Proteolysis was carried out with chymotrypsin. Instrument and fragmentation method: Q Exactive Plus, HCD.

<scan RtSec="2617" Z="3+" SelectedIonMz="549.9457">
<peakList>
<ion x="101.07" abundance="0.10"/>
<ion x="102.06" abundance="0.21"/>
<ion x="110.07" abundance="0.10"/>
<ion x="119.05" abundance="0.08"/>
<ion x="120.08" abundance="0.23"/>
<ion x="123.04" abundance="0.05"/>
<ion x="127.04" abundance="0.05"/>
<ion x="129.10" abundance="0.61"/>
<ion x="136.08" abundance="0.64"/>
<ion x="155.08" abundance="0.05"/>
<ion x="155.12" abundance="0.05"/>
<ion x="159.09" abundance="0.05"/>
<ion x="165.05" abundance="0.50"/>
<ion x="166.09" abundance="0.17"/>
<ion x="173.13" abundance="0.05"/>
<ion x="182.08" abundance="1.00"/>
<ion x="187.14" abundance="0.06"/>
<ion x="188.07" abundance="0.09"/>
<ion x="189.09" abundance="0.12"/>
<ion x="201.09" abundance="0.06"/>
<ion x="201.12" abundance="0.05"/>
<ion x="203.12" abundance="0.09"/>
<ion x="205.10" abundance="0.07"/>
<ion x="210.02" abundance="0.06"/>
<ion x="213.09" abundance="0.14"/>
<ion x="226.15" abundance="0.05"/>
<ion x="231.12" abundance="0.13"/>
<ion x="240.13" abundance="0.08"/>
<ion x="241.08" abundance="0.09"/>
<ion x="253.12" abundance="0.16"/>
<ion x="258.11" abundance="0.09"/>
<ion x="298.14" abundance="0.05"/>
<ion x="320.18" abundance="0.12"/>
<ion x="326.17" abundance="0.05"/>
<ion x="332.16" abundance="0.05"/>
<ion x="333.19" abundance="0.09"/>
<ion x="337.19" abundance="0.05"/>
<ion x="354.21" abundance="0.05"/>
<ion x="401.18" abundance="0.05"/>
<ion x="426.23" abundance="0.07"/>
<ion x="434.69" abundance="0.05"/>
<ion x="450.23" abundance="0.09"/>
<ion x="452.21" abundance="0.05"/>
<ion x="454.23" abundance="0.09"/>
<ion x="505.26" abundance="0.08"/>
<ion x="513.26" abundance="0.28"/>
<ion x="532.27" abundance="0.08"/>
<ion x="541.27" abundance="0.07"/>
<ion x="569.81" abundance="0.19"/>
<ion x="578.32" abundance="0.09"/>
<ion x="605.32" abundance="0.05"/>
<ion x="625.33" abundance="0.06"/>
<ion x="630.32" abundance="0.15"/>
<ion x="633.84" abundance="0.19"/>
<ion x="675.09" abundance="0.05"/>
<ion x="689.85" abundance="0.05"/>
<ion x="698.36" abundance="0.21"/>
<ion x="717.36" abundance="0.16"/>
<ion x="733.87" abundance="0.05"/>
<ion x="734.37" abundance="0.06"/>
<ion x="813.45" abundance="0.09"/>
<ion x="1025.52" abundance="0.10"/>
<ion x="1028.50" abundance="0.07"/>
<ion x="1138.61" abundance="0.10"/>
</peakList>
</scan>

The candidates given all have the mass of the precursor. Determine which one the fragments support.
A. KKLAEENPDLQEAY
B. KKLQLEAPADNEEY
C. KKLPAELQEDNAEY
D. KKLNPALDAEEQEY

The answer is KKLAEENPDLQEAY, option A.

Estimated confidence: 99%
Fragment matches: 182.08 y1 +Y, 253.12 y2 +A, 129.10 b2(2+) +KK, 813.45 b7, 1025.52 b9 +PD, 513.26 b9(2+), 1138.61 b10 +L, 569.81 b10(2+), 633.84 b11(2+) +Q, 698.36 b12(2+) +E, 733.87 b13(2+) +A, 625.33 b11-NH3(2+), 689.85 b12-NH3(2+), 201.09 int AE, 213.09 int PD, 258.11 int QE, 326.17 int PDL, 454.23 int PDLQ, 101.07 Q immonium, 102.06 E immonium, 136.08 Y immonium, 734.37 b13(2+) isotope